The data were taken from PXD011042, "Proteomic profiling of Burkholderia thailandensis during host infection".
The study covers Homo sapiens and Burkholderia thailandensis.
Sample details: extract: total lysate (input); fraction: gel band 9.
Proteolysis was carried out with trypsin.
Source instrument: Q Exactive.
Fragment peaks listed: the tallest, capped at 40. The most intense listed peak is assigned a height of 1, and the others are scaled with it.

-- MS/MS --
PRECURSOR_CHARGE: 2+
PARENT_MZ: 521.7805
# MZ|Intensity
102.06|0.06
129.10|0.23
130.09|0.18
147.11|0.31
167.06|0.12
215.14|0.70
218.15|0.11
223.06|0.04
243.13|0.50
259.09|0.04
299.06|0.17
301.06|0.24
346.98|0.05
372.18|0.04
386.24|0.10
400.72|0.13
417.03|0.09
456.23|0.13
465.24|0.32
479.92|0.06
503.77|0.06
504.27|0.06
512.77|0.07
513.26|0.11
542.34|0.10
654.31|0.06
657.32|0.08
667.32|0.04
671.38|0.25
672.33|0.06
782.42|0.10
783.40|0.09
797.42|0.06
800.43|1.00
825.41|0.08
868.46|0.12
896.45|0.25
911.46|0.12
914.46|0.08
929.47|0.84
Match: IEEERPAAK
ID confidence: 99%
PTMs: none | Molecular formula: C44H75N13O16 | Calculated monoisotopic mass: 1041.5455 Da | Error: +0.9 ppm | Bond coverage: 7 of 8 | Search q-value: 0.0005 | Order not shown by the fragments: P6-A7
Peak annotations:
102.06 imm. E
129.10 y1-H2O
130.09 y1-NH3
147.11 y1
215.14 a2
218.15 y2
243.13 b2
259.09 internal EE
372.18 b3
386.24 y4
400.72 y7^2
456.23 y8-H2O^2
465.24 y8^2
512.77 precursor-H2O^2
513.26 precursor-NH3^2
542.34 y5
657.32 b5
671.38 y6
782.42 y7-H2O
783.40 y7-NH3
800.43 y7
825.41 b7
868.46 a8
896.45 b8
911.46 y8-H2O
929.47 y8